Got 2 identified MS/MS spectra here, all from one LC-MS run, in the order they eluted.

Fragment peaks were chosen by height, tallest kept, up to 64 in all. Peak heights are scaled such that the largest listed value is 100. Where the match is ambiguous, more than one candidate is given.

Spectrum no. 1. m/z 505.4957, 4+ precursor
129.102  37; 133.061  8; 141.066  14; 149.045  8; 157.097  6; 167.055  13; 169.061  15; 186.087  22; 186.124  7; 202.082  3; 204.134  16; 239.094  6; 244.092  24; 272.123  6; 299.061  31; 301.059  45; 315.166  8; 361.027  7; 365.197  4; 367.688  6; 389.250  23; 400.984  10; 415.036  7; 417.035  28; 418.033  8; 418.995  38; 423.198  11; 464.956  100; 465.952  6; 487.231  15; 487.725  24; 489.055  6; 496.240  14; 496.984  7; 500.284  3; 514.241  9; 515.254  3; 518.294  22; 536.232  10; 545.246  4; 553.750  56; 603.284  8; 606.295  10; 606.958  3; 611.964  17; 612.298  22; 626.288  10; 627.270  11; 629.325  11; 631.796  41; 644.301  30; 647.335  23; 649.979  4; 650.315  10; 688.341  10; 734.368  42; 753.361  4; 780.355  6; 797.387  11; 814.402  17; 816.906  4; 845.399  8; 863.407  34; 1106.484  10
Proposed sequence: ANSNKELGVDQESEEGKGK
P(correct): 0.99
Alternative assignments: none in contention
Marked peaks:
204.134 → y2
389.250 → y4
518.294 → y5
647.335 → y6
734.368 → y7
367.688 → y7²⁺
863.407 → y8
496.240 → y9²⁺
553.750 → y10²⁺
603.284 → y11²⁺
631.796 → y12²⁺
688.341 → y13²⁺
816.906 → y15²⁺
611.964 → y17³⁺
649.979 → y18³⁺
186.087 → b2
515.254 → b5
644.301 → b6
814.402 → b8
129.102 → y1-H2O
186.124 → y2-H2O
500.284 → y5-H2O
629.325 → y6-H2O
315.166 → y6-H2O²⁺
845.399 → y8-H2O
487.231 → y9-H2O²⁺
487.725 → y9-NH3²⁺
169.061 → b2-NH3
626.288 → b6-H2O
627.270 → b6-NH3
157.097 → internal-GV
202.082 → internal-NS
244.092 → internal-DQ
272.123 → internal-GVD
612.298 → y17³⁺ 13C

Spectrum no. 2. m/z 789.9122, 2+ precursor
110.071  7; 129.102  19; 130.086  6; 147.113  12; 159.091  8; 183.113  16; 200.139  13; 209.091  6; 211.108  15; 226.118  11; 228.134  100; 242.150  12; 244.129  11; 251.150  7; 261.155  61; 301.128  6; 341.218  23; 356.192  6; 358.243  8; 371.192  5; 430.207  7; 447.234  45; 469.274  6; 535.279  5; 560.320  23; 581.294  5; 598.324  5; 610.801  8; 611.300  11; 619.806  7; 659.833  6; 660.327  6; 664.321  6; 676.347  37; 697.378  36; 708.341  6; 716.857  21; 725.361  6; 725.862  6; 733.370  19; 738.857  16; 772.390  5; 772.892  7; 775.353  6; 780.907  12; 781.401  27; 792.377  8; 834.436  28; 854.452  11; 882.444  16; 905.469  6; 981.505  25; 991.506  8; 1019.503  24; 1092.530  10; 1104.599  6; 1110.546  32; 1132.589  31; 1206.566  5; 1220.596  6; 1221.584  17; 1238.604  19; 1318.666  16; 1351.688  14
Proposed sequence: LNLQEFHHLWNK
P(correct): 0.99
Alternative assignments: none in contention
Marked peaks:
147.113 → y1
261.155 → y2
447.234 → y3
560.320 → y4
697.378 → y5
834.436 → y6
981.505 → y7
1110.546 → y8
1238.604 → y9
619.806 → y9²⁺
1351.688 → y10
676.347 → y10²⁺
733.370 → y11²⁺
228.134 → b2
341.218 → b3
469.274 → b4
598.324 → b5
882.444 → b7
1019.503 → b8
1132.589 → b9
1318.666 → b10
659.833 → b10²⁺
716.857 → b11²⁺
129.102 → y1-H2O
130.086 → y1-NH3
244.129 → y2-NH3
430.207 → y3-NH3
1092.530 → y8-H2O
1220.596 → y9-H2O
1221.584 → y9-NH3
610.801 → y9-H2O²⁺
211.108 → b2-NH3
581.294 → b5-NH3
708.341 → b11-NH3²⁺
200.139 → a2
854.452 → a7
991.506 → a8
1104.599 → a9
780.907 → p-H2O²⁺
781.401 → p-NH3²⁺
242.150 → internal-LQ
251.150 → internal-HL
301.128 → internal-WN
356.192 → internal-NLQ
371.192 → internal-LQE
535.279 → internal-FHHL
110.071 → imm. H
159.091 → imm. W
611.300 → y9-H2O²⁺ 13C

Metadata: Species: Homo sapiens. The enzyme used for digestion was trypsin. Fragmented using HCD.